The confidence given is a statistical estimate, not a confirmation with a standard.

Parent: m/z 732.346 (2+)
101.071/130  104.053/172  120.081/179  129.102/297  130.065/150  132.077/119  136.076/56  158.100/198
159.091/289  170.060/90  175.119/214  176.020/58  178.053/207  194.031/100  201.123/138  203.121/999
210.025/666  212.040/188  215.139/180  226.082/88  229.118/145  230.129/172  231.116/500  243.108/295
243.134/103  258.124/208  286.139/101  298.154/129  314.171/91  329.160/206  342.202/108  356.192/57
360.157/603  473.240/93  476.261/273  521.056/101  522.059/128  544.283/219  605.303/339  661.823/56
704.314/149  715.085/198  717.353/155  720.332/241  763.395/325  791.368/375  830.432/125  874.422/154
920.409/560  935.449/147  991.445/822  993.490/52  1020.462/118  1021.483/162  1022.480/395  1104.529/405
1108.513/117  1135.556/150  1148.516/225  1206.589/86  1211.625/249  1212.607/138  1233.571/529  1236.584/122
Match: MVELAEADEGPFR (firm, 99%)
Elemental formula: C63H98N16O22S; Theoretical neutral mass: 1462.6762 Da; Matched intensity: 50%; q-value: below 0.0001; From protein: Probable short-chain dehydrogenase (PA1330, Q9I414); Position in protein: 224-236; Precursor neutral mass: 1462.677 Da; Order not fixed by the main ion series: M1-V2, G10-F12
What each peak is: 104.053 = imm. M, 120.081 = imm. F, 175.119 = y1, 201.123 = internal-VE-28, 203.121 = a2, 215.139 = internal-EL-28, 229.118 = internal-VE, 231.116 = b2, 243.134 = internal-EL, 314.171 = internal-ELA, 342.202 = internal-VEL, 360.157 = b3, 473.240 = b4, 476.261 = y4, 544.283 = b5, 605.303 = y5, 720.332 = y6, 791.368 = y7, 920.409 = y8, 991.445 = y9, 1104.529 = y10, 1233.571 = y11
Likely interfering peptide: WAALSGDPQDIYK (2+, m/z 732.36): 258.124 = b2, 329.160 = b3, 763.395 = y6, 935.449 = y8, 1022.480 = y9, 1135.556 = y10

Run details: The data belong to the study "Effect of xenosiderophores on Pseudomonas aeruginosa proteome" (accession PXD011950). Derived from Pseudomonas aeruginosa PAO1. Experimental condition: strain: PAO1; material: cell lysate; medium: iron-starvation medium. Cleavage enzyme: trypsin. The spectra were recorded on Q Exactive.